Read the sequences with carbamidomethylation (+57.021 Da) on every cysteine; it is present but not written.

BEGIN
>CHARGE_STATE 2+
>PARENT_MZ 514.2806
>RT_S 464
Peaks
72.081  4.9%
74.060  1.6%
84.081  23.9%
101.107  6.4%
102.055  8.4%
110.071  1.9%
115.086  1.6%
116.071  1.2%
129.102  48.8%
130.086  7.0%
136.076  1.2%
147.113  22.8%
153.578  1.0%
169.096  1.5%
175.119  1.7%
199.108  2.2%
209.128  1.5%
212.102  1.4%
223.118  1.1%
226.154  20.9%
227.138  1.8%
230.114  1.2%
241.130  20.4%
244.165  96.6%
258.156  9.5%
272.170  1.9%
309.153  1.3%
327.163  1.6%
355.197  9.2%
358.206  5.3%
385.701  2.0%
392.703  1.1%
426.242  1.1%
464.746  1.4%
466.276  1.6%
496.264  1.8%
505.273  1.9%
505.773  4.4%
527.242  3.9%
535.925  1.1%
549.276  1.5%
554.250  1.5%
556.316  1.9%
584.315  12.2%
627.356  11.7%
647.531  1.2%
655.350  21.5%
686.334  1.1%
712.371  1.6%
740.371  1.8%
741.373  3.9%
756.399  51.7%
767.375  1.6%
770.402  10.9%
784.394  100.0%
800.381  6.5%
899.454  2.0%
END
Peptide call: TRPASAAEPK - 0.99
Chemical formula: C43H74N14O15; Theoretical neutral mass: 1026.5458 Da; Share of listed intensity explained: 90%; Backbone bonds with an ion: 6 of 9; Protein match: Microtubule-associated protein futsch,Electromotor neuron-associated protein 2 (MEDL_48354, A0A8S3TQ29); Protein positions: 1257-1266; Protein's organism: Mytilus edulis; Observed mass: 1026.547 Da
Fragment matches:
ion	m/z
a1	74.060
imm. K-NH3	84.081
imm. K	101.107
imm. E	102.055
y1-H2O	129.102
y1-NH3	130.086
y1	147.113
int. PA	169.096
int. ASA-H2O	212.102
y2-H2O	226.154
y2-NH3	227.138
int. ASA	230.114
b2-NH3	241.130
y2	244.165
b2	258.156
int. PASA	327.163
y3-H2O	355.197
y8++	385.701
b8++	392.703
b4	426.242
precursor-H2O++	505.273
int. PASAAE	527.242
a6	556.316
b6	584.315
a7	627.356
b7	655.350
a8	756.399
b8-NH3	767.375
y8	770.402
b8	784.394

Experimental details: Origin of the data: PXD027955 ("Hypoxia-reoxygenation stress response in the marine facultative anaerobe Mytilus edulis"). In terms of species, the sample is from Mytilus edulis. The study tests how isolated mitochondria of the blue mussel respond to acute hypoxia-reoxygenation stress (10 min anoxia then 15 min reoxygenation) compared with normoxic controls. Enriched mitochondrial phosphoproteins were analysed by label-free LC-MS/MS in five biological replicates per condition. Proteolysis was carried out with trypsin. Instrument used: Q Exactive.